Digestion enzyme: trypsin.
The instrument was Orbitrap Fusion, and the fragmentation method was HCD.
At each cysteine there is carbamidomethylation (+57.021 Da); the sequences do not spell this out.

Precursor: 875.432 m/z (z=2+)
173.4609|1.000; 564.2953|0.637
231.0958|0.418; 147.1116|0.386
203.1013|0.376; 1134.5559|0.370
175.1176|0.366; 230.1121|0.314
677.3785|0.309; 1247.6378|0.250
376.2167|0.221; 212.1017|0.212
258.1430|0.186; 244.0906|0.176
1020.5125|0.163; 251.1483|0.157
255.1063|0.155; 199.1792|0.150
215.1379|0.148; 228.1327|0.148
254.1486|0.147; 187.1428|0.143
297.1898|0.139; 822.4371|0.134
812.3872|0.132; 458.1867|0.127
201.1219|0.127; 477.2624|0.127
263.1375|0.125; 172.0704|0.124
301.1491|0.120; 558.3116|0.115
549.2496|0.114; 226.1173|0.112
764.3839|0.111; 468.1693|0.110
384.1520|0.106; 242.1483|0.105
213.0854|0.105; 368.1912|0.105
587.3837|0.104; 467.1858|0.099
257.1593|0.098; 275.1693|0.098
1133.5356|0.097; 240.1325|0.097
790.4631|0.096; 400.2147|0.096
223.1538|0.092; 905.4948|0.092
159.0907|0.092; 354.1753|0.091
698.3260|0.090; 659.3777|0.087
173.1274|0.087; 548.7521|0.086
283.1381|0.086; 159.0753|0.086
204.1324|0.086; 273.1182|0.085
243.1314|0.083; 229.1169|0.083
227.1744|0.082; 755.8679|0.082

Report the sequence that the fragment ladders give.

Taking the precursor at m/z 875.432 with its charge of 2+, we get a neutral mass of 1748.849 Da.

Starting from water plus a proton (19.018), the y series reads from the C-terminus:
y1 147.1116: +128.0938 = K
y2 275.1693: +128.0577 = Q
y3 376.2167: +101.0474 = T
y4 477.2624: +101.0457 = T
y5 564.2953: +87.0329 = S
y6 677.3785: +113.0832 = L/I
y7 790.4631: +113.0846 = L/I
y8 905.4948: +115.0317 = D
y9 1020.5125: +115.0177 = D
y10 1134.5559: +114.0434 = N
y11 1247.6378: +113.0819 = L/I
From the last y ion to the intact peptide (MH+): 502.22 = residues not identified by this step

These steps get as far as <502.22>LNDDLLSTTQK, leaving the gaps open. L is written for L/I.

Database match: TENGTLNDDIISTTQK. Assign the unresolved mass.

The gap of 502.22 is TENGT, calculated 502.202.
Calculated mass 1748.843 Da; observed 1748.849 Da.

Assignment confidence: firm, 99%
Ions assigned:
| m/z | ion |
|---|---|
| 564.2953 | y_5 |
| 231.0958 | b_2 |
| 147.1116 | y_1 |
| 203.1013 | a_2 |
| 1134.5559 | y_10 |
| 677.3785 | y_6 |
| 1247.6378 | y_11 |
| 376.2167 | y_3 |
| 258.1430 | y_2-NH3 |
| 1020.5125 | y_9 |
| 255.1063 | internal-NGT-H2O |
| 458.1867 | internal-LNDD |
| 477.2624 | y_4 |
| 384.1520 | b_4-H2O |
| 213.0854 | b_2-H2O |
| 257.1593 | y_2-H2O |
| 275.1693 | y_2 |
| 790.4631 | y_7 |
| 905.4948 | y_8 |
| 273.1182 | internal-NGT |